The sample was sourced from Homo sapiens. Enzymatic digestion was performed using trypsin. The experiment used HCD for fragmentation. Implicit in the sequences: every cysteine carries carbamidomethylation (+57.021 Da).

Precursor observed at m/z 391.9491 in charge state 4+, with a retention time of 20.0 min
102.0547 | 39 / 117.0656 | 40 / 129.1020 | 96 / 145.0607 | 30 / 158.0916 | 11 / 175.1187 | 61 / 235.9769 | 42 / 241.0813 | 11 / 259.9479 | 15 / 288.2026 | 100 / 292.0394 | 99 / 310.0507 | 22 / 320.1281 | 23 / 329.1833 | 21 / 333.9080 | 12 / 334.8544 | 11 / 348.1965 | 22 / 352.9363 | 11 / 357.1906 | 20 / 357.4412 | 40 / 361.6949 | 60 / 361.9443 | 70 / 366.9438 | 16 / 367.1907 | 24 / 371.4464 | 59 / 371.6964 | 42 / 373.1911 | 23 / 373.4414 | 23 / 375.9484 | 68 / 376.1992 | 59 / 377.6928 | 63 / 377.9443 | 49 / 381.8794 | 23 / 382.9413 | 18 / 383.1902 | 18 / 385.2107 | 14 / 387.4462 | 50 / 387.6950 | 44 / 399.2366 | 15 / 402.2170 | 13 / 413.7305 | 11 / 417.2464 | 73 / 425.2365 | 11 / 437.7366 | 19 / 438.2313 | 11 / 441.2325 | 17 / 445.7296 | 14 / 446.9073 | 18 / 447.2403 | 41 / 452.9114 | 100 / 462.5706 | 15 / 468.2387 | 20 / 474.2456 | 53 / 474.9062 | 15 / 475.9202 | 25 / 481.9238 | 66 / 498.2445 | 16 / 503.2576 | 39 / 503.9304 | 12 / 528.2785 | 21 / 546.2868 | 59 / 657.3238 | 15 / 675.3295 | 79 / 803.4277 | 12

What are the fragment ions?
175.1187 (y1 +R), 288.2026 (y2 +L), 417.2464 (y3 +E), 546.2868 (y4 +E), 675.3295 (y5 +E), 803.4277 (y6 +K), 402.2170 (y6++), 437.7366 (y7++ +A), 334.8544 (y8+++ +K), 425.2365 (y10+++ +RD), 474.2456 (y11+++ +M[+15.9949]), 503.2576 (y12+++ +S), 377.6928 (y12++++), 145.0607 (b2 +GS), 445.7296 (b8++), 158.0916 (y1-NH3), 399.2366 (y3-H2O), 528.2785 (y4-H2O), 657.3238 (y5-H2O), 117.0656 (a2), 375.9484 (precursor-CH4SO++++), 387.4462 (precursor-H2O++++), 387.6950 (precursor-NH3++++), 329.1833 (AKE internal), 102.0547 (imm(E)), 376.1992 (precursor-CH4SO++++ isotope), 377.9443 (y12++++ isotope)

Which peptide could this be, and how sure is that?
1. GSM[+15.9949]RDKAKEEELR: 99%